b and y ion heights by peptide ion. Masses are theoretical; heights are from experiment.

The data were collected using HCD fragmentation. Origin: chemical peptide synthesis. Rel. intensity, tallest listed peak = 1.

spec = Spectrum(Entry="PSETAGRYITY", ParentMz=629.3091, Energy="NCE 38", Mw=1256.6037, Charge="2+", m_z=[1160.558, 1076.537, 1073.526, 975.489, 944.484, 862.405, 843.436, 772.399, 715.377, 699.342, 488.248, 486.219, 431.706, 415.182, 350.175, 314.135, 283.129, 185.092, 182.081], height=[1.000, 0.015, 0.412, 0.052, 0.503, 0.100, 0.353, 0.216, 0.033, 0.095, 0.011, 0.010, 0.079, 0.030, 0.095, 0.076, 0.144, 0.300, 0.183], label=["y10", "b10", "y9", "b9", "y8", "b8", "y7", "y6", "y5", "b7", "b9^2", "b5", "b8^2", "b4", "b7^2", "b3", "y2", "b2", "y1"])

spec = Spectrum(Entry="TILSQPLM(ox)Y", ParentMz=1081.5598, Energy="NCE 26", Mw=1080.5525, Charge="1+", m_z=[980.512, 900.486, 867.428, 754.344, 753.451, 667.312, 640.366, 543.314, 539.253, 442.201, 415.255, 329.117, 328.223, 215.139], height=[0.001, 0.031, 0.037, 0.038, 0.024, 0.058, 0.014, 0.040, 1.000, 0.020, 0.014, 0.094, 0.038, 0.031], label=["y8", "b8", "y7", "y6", "b7", "y5", "b6", "b5", "y4", "y3", "b4", "y2", "b3", "b2"])

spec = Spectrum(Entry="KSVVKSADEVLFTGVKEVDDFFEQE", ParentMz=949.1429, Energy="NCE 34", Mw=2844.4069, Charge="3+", m_z=[1404.773, 1303.726, 1285.655, 1221.134, 1156.657, 1147.599, 1074.065, 1043.573, 1016.552, 959.038, 944.505, 909.504, 815.462, 780.935, 731.401, 702.890, 700.435, 652.366, 629.398, 578.832, 552.230, 542.366, 522.290, 472.756, 414.271, 408.235, 405.162, 315.203, 276.119, 216.134, 148.060], height=[0.048, 0.134, 0.220, 0.251, 0.303, 0.485, 0.551, 0.347, 0.161, 0.150, 0.180, 0.151, 0.200, 0.069, 0.104, 0.058, 0.089, 0.113, 0.051, 0.196, 0.111, 0.267, 0.193, 0.059, 0.447, 0.056, 0.273, 0.194, 1.000, 0.075, 0.646], label=["b13", "b12", "b23^2", "b22^2", "b11", "b21^2", "b20^2", "b10", "b19^2", "b18^2", "b9", "b17^2", "b8", "b15^2", "b14^2", "b13^2", "b7", "b12^2", "b6", "b11^2", "y4", "b5", "b10^2", "b9^2", "b4", "b8^2", "y3", "b3", "y2", "b2", "y1"])

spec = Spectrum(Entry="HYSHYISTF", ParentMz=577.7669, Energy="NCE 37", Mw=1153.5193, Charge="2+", m_z=[688.284, 525.220, 444.704, 401.188, 388.162, 344.646, 301.130, 267.134, 263.114, 166.086], height=[0.360, 1.000, 0.042, 0.054, 0.475, 0.376, 0.481, 0.212, 0.255, 0.874], label=["b5", "b4", "b7^2", "b6^2", "b3", "b5^2", "b2", "y2", "b4^2", "y1"])

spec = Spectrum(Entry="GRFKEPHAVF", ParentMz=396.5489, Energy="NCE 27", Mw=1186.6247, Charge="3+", m_z=[923.485, 852.448, 715.389, 618.336, 570.303, 511.780, 489.293, 487.758, 473.251, 462.246, 426.727, 414.224, 361.198, 358.198, 309.672, 265.155, 245.150, 214.130, 166.086], height=[0.003, 0.006, 0.010, 0.054, 0.037, 0.651, 0.072, 0.004, 0.011, 1.000, 0.387, 0.011, 0.019, 0.011, 0.068, 0.041, 0.005, 0.031, 0.567], label=["b8", "b7", "b6", "b5", "y5", "b9^2", "b4", "y8^2", "y4", "b8^2", "b7^2", "y7^2", "b3", "b6^2", "b5^2", "y2", "b4^2", "b2", "y1"])

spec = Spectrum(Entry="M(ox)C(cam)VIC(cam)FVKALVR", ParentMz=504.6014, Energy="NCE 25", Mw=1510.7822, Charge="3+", m_z=[992.571, 926.393, 832.540, 827.325, 685.472, 682.881, 680.256, 602.865, 586.404, 563.266, 553.331, 520.226, 496.789, 458.309, 416.774, 407.142, 387.271, 343.240, 308.073, 293.705, 274.187, 175.119], height=[0.027, 0.014, 0.044, 0.028, 0.040, 0.337, 0.030, 0.794, 0.122, 0.014, 1.000, 0.015, 0.383, 0.137, 0.041, 0.084, 0.023, 0.018, 0.169, 0.051, 0.017, 0.041], label=["y8", "b7", "y7", "b6", "y6", "y11^2", "b5", "y10^2", "y5", "b9^2", "y9^2", "b4", "y8^2", "y4", "y7^2", "b3", "y3", "y6^2", "b2", "y5^2", "y2", "y1"])

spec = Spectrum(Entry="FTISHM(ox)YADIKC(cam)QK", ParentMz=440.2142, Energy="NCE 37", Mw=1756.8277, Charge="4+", m_z=[1172.544, 1025.508, 862.445, 791.408, 698.821, 676.381, 655.305, 563.297, 437.206, 435.202, 338.694, 282.152, 275.171, 249.123, 147.113], height=[0.067, 0.149, 0.179, 0.237, 0.121, 0.252, 0.138, 0.894, 0.148, 1.000, 0.711, 0.097, 0.130, 0.152, 0.474], label=["y9", "y8", "y7", "y6", "y11^2", "y5", "y10^2", "y4", "y10^3", "y3", "y5^2", "y4^2", "y2", "b2", "y1"])

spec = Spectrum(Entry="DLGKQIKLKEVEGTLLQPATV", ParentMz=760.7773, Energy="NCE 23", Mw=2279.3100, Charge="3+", m_z=[1031.599, 947.554, 883.525, 826.983, 770.441, 749.430, 691.406, 655.377, 628.366, 626.885, 542.293, 515.282, 387.224, 229.118, 219.134, 118.086], height=[0.177, 1.000, 0.188, 0.069, 0.036, 0.028, 0.033, 0.022, 0.013, 0.015, 0.015, 0.043, 0.452, 0.020, 0.212, 0.033], label=["b19^2", "b17^2", "b16^2", "b15^2", "b14^2", "y14^2", "b12^2", "b6", "y6", "b11^2", "b5", "y5", "y4", "b2", "y2", "y1"])

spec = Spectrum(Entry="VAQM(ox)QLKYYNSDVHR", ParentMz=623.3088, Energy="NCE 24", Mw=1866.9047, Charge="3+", m_z=[1141.571, 1053.475, 978.508, 890.411, 884.925, 849.407, 847.404, 815.444, 785.378, 729.340, 727.348, 711.860, 687.349, 647.831, 628.311, 613.305, 574.265, 571.289, 527.241, 526.273, 489.758, 446.207, 445.709, 411.246, 408.226, 364.178, 312.178, 307.156, 299.171, 175.119, 171.113], height=[0.073, 0.127, 0.187, 0.220, 0.769, 0.940, 0.110, 0.164, 1.000, 0.126, 0.762, 0.292, 0.218, 0.220, 0.176, 0.525, 0.166, 0.099, 0.144, 0.186, 0.263, 0.141, 0.153, 0.229, 0.077, 0.195, 0.119, 0.109, 0.245, 0.241, 0.499], label=["b9", "y8", "b8", "y7", "y14^2", "y13^2", "b14^2", "b7", "y12^2", "b12^2", "y6", "y11^2", "b6", "y10^2", "b10^2", "y5", "b5", "b9^2", "y8^2", "y4", "b8^2", "b4", "y7^2", "y3", "b7^2", "y6^2", "y2", "y5^2", "b3", "y1", "b2"])

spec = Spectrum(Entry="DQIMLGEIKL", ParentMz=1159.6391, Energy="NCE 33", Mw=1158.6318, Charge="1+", m_z=[1044.612, 1028.544, 916.554, 900.450, 803.470, 787.365, 672.429, 658.323, 601.301, 559.345, 502.324, 488.217, 373.281, 357.177, 260.197, 244.093], height=[0.037, 0.008, 0.043, 0.041, 0.126, 0.210, 0.119, 0.142, 0.175, 0.224, 0.042, 0.450, 0.119, 1.000, 0.231, 0.725], label=["y9", "b9", "y8", "b8", "y7", "b7", "y6", "b6", "b5", "y5", "y4", "b4", "y3", "b3", "y2", "b2"])